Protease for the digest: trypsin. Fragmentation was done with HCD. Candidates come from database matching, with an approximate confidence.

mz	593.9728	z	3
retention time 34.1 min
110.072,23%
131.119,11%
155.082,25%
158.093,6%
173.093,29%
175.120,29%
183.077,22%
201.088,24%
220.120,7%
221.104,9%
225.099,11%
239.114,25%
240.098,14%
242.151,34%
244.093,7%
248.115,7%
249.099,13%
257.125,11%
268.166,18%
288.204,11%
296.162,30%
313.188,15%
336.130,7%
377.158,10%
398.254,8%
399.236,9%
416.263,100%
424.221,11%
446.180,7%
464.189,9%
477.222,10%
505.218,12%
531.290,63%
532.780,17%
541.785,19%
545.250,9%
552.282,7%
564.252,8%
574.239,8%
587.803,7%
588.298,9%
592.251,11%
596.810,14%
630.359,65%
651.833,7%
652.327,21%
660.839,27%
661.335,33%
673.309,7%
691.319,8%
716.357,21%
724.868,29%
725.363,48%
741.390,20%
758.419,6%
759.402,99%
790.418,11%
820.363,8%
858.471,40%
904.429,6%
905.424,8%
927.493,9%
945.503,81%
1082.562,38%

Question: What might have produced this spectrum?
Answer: {"EALQQQHSVQ[Deamidated]VDQLR": "near certain, 99%"}

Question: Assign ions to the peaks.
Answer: 175.120 = y1, 288.204 = y2, 416.263 = y3, 531.290 = y4, 630.359 = y5, 759.402 = y6, 858.471 = y7, 945.503 = y8, 1082.562 = y9, 541.785 = y9(2+), 790.418 = y13(2+), 201.088 = b2, 158.093 = y1-NH3, 398.254 = y3-H2O, 399.236 = y3-NH3, 741.390 = y6-H2O, 927.493 = y8-H2O, 532.780 = y9-H2O(2+), 596.810 = y10-H2O(2+), 660.839 = y11-H2O(2+), 661.335 = y11-NH3(2+), 724.868 = y12-H2O(2+), 725.363 = y12-NH3(2+), 183.077 = b2-H2O, 296.162 = b3-H2O, 424.221 = b4-H2O, 552.282 = b5-H2O, 904.429 = b8-H2O, 173.093 = a2, 588.298 = parent-NH3(3+), 225.099 = internal-HS, 242.151 = internal-LQ, 244.093 = internal-DQ, 257.125 = internal-QQ, 313.188 = internal-ALQ, 110.072 = imm H

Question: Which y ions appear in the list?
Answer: y1, y2, y3, y4, y5, y6, y7, y8, y9 and y13.

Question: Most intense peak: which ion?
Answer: You are looking at y3 at m/z 416.263, which corresponds to the last 3 residues (QLR), charge 1+.

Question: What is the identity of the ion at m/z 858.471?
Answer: The ion observed at m/z 858.471 is y7. It represents the last 7 residues (VQVDQLR), charge 1+.

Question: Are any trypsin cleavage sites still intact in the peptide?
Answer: No site was missed.